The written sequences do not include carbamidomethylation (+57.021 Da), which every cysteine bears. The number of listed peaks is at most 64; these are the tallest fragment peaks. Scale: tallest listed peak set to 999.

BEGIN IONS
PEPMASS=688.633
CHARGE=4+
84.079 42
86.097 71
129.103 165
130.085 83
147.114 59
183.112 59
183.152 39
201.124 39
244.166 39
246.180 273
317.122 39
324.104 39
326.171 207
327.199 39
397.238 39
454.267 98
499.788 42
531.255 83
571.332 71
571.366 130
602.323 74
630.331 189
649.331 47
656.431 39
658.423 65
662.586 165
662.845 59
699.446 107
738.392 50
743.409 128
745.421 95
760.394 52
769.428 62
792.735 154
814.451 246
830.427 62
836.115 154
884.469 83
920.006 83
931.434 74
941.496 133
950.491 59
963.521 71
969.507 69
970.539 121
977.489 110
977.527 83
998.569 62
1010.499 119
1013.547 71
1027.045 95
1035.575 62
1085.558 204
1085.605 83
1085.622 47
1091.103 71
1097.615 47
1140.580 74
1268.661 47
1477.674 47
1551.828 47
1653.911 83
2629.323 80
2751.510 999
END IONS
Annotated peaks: 86.097 [imm. L/I], 129.103 [y1-H2O], 130.085 [y1-NH3], 147.114 [y1], 246.180 [y2], 326.171 [PLD internal], 454.267 [EVKP internal], 531.255 [b5], 630.331 [b6], 699.446 [y6], 743.409 [b7], 814.451 [b8], 836.115 [b24^3], 884.469 [b17^2], 920.006 [y17^2], 970.539 [b10], 977.489 [b19^2], 1027.045 [b20^2], 1085.558 [b11], 1091.103 [b21^2], 1653.911 [b16], 2751.510 [parent]
Possible sequences:
* STRGEVLAVGN(deam)GRILENGEVKPLDVK: likely, 80%
* STRGEVLAVGNGRILEN(deam)GEVKPLDVK: long shot, 15%
Same sequence; the site is what is uncertain.

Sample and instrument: The sample originates from Escherichia coli. The sample: extract: phosphopeptide enrichment. Protease used: trypsin. Instrument: TripleTOF 5600.